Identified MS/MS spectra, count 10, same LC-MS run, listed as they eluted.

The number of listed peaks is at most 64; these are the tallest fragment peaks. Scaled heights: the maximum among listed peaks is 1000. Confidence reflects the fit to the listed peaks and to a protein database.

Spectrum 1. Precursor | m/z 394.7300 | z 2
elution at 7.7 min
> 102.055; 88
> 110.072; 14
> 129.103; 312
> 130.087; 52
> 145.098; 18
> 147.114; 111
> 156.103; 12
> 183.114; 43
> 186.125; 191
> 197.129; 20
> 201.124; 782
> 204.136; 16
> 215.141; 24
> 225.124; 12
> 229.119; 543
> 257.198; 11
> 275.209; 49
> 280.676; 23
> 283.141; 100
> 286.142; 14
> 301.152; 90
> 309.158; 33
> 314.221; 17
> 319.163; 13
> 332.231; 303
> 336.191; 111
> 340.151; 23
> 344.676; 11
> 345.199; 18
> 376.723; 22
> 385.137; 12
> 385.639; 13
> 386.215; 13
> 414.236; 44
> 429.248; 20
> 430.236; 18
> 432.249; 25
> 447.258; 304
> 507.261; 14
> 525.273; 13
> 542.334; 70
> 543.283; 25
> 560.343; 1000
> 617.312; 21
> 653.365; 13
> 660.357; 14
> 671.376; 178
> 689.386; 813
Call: VEIDGKK
Conf.: confident, 99%
Molecular formula: C34H61N9O12
Precursor mass error: +1.9 ppm
Fragment assignments: 560.343 is y5, 689.386 is y6, 201.124 is a2, 229.119 is b2, 129.103 is y1-18, 447.258 is y4, 332.231 is y3, 186.125 is int(GK), 671.376 is y6-18, 336.191 is y6-18^2, 147.114 is y1, 301.152 is int(DGK), 102.055 is E immonium, 542.334 is y5-18, 130.087 is y1-17, 275.209 is y2, 414.236 is int(IDGK), 280.676 is y5^2, 429.248 is y4-18, 345.199 is y6^2, 430.236 is y4-17, 314.221 is y3-18, 286.142 is int(IDG), 386.215 is precursor-17^2, 257.198 is y2-18

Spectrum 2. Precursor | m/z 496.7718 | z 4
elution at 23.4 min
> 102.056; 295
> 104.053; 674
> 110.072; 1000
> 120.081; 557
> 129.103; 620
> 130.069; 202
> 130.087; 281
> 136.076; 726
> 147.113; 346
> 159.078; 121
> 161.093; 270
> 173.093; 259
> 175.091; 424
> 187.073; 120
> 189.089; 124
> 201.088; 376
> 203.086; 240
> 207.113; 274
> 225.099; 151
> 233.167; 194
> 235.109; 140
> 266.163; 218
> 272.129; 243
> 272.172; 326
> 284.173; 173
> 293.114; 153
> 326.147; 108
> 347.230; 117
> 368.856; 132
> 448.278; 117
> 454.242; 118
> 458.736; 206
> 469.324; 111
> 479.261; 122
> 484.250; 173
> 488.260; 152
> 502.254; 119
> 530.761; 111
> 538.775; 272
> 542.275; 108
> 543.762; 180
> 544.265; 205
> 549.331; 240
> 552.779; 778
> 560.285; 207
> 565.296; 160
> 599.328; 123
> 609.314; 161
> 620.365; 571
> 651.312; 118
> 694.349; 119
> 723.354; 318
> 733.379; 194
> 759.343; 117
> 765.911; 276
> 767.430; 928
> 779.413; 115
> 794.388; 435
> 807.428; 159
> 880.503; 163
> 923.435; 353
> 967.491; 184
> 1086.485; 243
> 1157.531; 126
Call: TSHKPSSLEHIFATTSLK
Conf.: confident, 99%
Molecular formula: C88H142N24O28
Precursor mass error: +7.8 ppm
Fragment assignments: 110.072 is H immonium, 767.430 is y7, 552.779 is b10^2, 129.103 is y1-18, 620.365 is y6, 120.081 is F immonium, 147.113 is y1, 102.056 is E immonium, 130.087 is y1-17, 765.911 is y14^2, 161.093 is a2, 173.093 is int(AT), 549.331 is y5, 266.163 is y5-18^2, 544.265 is b10-17^2, 967.491 is b9, 543.762 is b10-18^2, 484.250 is b9^2, 880.503 is y8, 609.314 is b11^2, 565.296 is y10-17^2, 225.099 is int(SH), 368.856 is b10^3, 189.089 is b2, 599.328 is y16^3, 651.312 is int(PSSLEH), 454.242 is b4, 448.278 is y4, 347.230 is y3, 326.147 is b3
Apparently also in the isolation window: MAEAYEAYEFHK (3+), giving 203.086 is b2, 284.173 is y2, 560.285 is y4, 723.354 is y5, 794.388 is y6, 923.435 is y7, 1157.531 is y9

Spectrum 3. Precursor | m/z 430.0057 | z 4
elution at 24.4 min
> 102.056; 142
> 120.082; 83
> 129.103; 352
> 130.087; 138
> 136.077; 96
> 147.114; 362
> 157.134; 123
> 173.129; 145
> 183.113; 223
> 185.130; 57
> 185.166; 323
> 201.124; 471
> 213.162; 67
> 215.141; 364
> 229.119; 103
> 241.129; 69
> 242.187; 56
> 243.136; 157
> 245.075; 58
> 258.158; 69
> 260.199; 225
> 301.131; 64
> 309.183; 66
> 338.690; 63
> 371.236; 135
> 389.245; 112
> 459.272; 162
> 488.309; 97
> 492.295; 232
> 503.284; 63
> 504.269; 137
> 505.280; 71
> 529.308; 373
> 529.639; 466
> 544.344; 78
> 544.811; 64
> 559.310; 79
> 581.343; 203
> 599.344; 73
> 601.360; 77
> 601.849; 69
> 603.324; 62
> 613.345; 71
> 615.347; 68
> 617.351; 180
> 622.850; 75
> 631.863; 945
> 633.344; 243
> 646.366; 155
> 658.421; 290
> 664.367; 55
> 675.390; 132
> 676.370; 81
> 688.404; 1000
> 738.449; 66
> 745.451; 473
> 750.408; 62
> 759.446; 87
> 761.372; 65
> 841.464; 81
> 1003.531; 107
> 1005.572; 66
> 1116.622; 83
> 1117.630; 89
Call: IEVITRPYKLDEIK
Conf.: confident, 99%
Molecular formula: C79H133N19O23
Precursor mass error: +6.7 ppm
Fragment assignments: 688.404 is y11^2, 631.863 is y10^2, 745.451 is y6, 201.124 is int(EV-28), 215.141 is a2, 147.114 is y1, 129.103 is y1-18, 185.166 is int(VI-28), 492.295 is y12^3, 260.199 is y2, 581.343 is y9^2, 617.351 is y5, 459.272 is y11^3, 243.136 is b2, 102.056 is E immonium, 130.087 is y1-17, 504.269 is y4, 371.236 is y3-18, 389.245 is y3, 229.119 is int(EV), 136.077 is Y immonium, 622.850 is y10-18^2, 599.344 is y5-18, 258.158 is int(TR), 213.162 is int(VI), 1005.572 is y8, 309.183 is y5^2, 503.284 is y8^2, 242.187 is y2-18

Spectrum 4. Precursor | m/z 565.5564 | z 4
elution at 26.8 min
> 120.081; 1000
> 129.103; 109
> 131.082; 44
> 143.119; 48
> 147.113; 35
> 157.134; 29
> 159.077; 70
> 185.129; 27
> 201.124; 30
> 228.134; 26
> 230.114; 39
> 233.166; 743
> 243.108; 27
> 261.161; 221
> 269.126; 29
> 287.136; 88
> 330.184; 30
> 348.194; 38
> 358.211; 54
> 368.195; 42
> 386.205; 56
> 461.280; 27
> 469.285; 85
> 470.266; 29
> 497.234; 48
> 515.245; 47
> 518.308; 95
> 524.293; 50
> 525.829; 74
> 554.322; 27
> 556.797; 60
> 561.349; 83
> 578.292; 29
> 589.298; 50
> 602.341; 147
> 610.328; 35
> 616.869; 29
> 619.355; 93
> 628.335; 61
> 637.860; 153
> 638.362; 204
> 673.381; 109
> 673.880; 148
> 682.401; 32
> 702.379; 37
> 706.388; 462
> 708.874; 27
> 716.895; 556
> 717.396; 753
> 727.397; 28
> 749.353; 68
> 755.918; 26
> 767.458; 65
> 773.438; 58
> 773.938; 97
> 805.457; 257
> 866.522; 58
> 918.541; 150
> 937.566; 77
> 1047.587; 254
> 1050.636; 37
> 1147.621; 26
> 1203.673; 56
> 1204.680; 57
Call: TKTDMTAFNQALAVGRPPNVK
Conf.: fairly confident, 90%
Molecular formula: C98H163N29O30S
Precursor mass error: +5.5 ppm
Fragment assignments: 120.081 is F immonium, 673.880 is y13-17^2, 129.103 is y1-18, 469.285 is y9^2, 561.349 is y11^2, 937.566 is y9, 525.829 is y10^2, 749.353 is b7, 767.458 is y7, 866.522 is y8, 1050.636 is y10, 147.113 is y1, 682.401 is y13^2, 616.869 is y12-17^2, 554.322 is y5, 228.134 is int(AVG), 755.918 is y14^2
Apparently also in the isolation window: FLSAAGVELVSTGGTRK (3+), giving 261.161 is b2, 348.194 is b3, 518.308 is y5, 619.355 is y6, 706.388 is y7, 805.457 is y8, 918.541 is y9, 1047.587 is y10, 1203.673 is y12

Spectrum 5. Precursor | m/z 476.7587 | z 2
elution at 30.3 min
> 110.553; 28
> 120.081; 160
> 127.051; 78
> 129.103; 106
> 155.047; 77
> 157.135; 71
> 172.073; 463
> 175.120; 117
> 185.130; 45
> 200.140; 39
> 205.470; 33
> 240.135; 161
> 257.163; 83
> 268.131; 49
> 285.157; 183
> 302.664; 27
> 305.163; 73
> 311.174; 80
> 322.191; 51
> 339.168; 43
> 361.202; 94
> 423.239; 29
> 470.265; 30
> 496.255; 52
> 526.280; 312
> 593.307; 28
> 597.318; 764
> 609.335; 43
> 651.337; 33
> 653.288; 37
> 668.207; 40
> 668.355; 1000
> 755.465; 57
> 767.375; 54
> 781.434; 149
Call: GNIAAGFFR
Conf.: confident, 99%
Molecular formula: C44H65N13O11
Precursor mass error: +10.7 ppm
Fragment assignments: 668.355 is y6, 597.318 is y5, 172.073 is b2, 526.280 is y4, 285.157 is b3, 120.081 is F immonium, 781.434 is y7, 175.120 is y1, 257.163 is a3, 155.047 is b2-17, 305.163 is y2-17, 157.135 is int(IA-28), 322.191 is y2, 268.131 is b3-17, 185.130 is int(IA), 339.168 is b4-17

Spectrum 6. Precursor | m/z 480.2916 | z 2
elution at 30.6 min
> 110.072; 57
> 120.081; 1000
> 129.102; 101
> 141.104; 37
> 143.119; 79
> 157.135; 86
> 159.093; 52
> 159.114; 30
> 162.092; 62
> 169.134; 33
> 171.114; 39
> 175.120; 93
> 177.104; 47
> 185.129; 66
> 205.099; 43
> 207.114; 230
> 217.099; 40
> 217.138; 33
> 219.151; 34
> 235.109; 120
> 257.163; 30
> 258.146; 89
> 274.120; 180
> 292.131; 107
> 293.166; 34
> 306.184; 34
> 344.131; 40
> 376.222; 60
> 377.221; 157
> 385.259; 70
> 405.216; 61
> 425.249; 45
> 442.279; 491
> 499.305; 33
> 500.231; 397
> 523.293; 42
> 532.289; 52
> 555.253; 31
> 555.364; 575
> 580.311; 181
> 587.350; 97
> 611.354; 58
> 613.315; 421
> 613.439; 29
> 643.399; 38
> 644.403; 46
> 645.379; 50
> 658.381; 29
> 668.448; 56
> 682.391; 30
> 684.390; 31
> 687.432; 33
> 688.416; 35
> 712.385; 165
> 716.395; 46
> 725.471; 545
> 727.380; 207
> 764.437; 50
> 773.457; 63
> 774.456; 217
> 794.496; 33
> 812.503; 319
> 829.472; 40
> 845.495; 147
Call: FSGLIGPLR
Conf.: confident, 99%
Molecular formula: C45H74N12O11
Precursor mass error: +9.0 ppm
Fragment assignments: 120.081 is F immonium, 555.364 is y5, 725.471 is y7, 442.279 is y4, 812.503 is y8, 207.114 is a2, 274.120 is b3-18, 377.221 is a4, 235.109 is b2, 292.131 is b3, 175.120 is y1, 258.146 is int(SGL), 143.119 is int(GL-28), 385.259 is y3, 405.216 is b4, 668.448 is y6, 425.249 is y4-17, 217.099 is b2-18, 171.114 is int(GL), 794.496 is y8-18
Apparently also in the isolation window: MRPDIVFGFTQK (3+), giving 376.222 is y3, 500.231 is b4, 523.293 is y4, 580.311 is y5, 613.315 is b5, 712.385 is b6, 727.380 is y6

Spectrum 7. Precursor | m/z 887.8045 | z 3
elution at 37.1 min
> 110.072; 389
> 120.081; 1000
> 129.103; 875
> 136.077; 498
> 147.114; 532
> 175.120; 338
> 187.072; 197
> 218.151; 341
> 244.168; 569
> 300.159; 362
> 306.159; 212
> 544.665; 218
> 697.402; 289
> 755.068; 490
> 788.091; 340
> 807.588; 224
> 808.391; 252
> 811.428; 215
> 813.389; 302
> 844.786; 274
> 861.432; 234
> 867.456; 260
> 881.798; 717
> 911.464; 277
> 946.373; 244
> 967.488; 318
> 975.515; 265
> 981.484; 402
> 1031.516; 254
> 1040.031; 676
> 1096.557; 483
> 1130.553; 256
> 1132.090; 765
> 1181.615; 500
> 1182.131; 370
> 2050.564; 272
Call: EGLVAIEKDVERPAESPIFSEFAK
Conf.: fairly confident, 90%
Molecular formula: C120H189N29O39
Precursor mass error: +8.2 ppm
Fragment assignments: 120.081 is F immonium, 129.103 is y1-18, 1132.090 is y20^2, 881.798 is precursor-18^3, 1040.031 is y18^2, 147.114 is y1, 1181.615 is y21^2, 1096.557 is y19^2, 300.159 is b3, 218.151 is y2, 788.091 is y21^3, 911.464 is y16^2, 844.786 is y23^3, 975.515 is y17^2, 1031.516 is y18-17^2, 187.072 is b2

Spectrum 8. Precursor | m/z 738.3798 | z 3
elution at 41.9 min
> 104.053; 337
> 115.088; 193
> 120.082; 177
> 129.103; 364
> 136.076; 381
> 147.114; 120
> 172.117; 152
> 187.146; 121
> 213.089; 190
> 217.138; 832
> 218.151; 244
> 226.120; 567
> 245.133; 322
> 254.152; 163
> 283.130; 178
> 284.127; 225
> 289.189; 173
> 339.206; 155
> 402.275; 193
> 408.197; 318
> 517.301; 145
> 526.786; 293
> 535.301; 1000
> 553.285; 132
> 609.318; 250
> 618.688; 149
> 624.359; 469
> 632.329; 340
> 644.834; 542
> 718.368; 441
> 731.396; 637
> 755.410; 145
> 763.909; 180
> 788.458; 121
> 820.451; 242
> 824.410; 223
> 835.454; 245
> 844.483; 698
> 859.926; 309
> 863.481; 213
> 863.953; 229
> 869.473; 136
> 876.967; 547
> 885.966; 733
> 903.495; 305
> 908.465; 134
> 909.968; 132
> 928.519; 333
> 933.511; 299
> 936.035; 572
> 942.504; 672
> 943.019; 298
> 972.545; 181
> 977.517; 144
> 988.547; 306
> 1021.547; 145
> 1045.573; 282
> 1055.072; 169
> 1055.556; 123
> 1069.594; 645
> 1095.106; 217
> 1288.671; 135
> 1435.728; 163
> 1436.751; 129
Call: AAGHAGRPWEALAFPDAVLTY
Conf.: fairly confident, 90%
Molecular formula: C103H149N27O28
Precursor mass error: +5.0 ppm
Fragment assignments: 644.834 is b13^2, 718.368 is b8, 136.076 is Y immonium, 408.197 is b5, 859.926 is b17^2, 609.318 is b12^2, 824.410 is b16^2, 115.088 is a2, 283.130 is y2, 120.082 is F immonium, 1435.728 is b14, 1288.671 is b13
Apparently also in the isolation window: MLYLDKVNPADRPGVTIPQLVDDLAAK (4+), giving 147.114 is y1, 218.151 is y2, 245.133 is b2, 289.189 is y3, 402.275 is y4, 517.301 is y5, 632.329 is y6, 731.396 is y7, 844.483 is y8, 972.545 is y9, 977.517 is b8, 1069.594 is y10

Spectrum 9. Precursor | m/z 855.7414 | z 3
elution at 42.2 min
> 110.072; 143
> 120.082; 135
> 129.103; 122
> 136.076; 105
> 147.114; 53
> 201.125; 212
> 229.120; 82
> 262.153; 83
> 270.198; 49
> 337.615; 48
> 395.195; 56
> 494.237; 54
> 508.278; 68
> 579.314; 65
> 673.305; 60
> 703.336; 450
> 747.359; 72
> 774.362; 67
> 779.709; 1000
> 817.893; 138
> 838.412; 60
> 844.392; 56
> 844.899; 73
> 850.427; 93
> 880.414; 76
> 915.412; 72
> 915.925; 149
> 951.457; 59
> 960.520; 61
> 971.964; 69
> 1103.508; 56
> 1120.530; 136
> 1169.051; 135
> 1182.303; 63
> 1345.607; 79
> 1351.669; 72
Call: DIPPEAIAAAEAAGWDFHPTGGESR
Conf.: fairly confident, 90%
Molecular formula: C113H165N31O38
Precursor mass error: +3.6 ppm
Fragment assignments: 779.709 is y23^3, 703.336 is y7, 201.125 is a2, 110.072 is H immonium, 1120.530 is y22^2, 120.082 is F immonium, 1169.051 is y23^2, 262.153 is y2, 229.120 is b2, 1345.607 is y12, 844.899 is y16^2 isotope, 915.412 is y18^2, 747.359 is y22^3, 971.964 is y19^2, 508.278 is int(PPEAI), 579.314 is int(PPEAIA), 673.305 is y12^2, 395.195 is int(PPEA), 844.392 is y16^2, 494.237 is y9^2

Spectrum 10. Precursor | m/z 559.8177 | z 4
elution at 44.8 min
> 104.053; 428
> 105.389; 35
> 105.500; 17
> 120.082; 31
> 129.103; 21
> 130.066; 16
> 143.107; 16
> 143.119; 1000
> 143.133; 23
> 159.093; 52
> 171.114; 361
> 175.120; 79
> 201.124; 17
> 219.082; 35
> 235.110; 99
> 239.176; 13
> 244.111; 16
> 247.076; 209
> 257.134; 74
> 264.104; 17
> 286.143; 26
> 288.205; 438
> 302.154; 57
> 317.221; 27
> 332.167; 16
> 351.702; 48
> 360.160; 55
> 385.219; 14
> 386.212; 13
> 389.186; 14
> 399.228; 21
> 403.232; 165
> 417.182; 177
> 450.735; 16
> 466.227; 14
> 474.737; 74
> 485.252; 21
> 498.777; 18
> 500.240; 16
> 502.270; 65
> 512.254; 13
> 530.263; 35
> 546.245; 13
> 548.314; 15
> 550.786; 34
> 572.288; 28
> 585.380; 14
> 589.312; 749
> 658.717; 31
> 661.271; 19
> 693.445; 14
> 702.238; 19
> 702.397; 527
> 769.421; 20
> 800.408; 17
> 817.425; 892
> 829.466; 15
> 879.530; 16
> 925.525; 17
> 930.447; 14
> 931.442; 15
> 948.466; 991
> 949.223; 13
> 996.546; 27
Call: DFGVRPLIGWVAGVHLSDLGK
Conf.: fairly confident, 90%
Molecular formula: C104H162N28O27
Precursor mass error: +11.3 ppm
Fragment assignments: 235.110 is a2, 159.093 is W immonium, 658.717 is y19^3, 120.082 is F immonium, 996.546 is y10, 317.221 is y3, 129.103 is y1-18, 769.421 is y7, 498.777 is y10^2, 925.525 is y9, 548.314 is y11^2, 385.219 is y7^2
Apparently also in the isolation window: GIMDIWDLR (2+), giving 171.114 is b2, 175.120 is y1, 288.205 is y2, 302.154 is b3, 403.232 is y3, 417.182 is b4, 530.263 is b5, 589.312 is y4, 702.397 is y5, 817.425 is y6, 948.466 is y7

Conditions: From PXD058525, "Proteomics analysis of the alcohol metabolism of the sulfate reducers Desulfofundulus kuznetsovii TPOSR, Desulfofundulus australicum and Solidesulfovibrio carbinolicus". Sample details: material: cells; genotype: wild type; treatment: electron donor: methanol; dose: 20 mM; medium: sulfate basal medium with cobalt and vitamin B12; time: mid-exponential phase. Protein cleavage by trypsin. The fragmentation method was HCD, and the measurements were made on Orbitrap Exploris 480.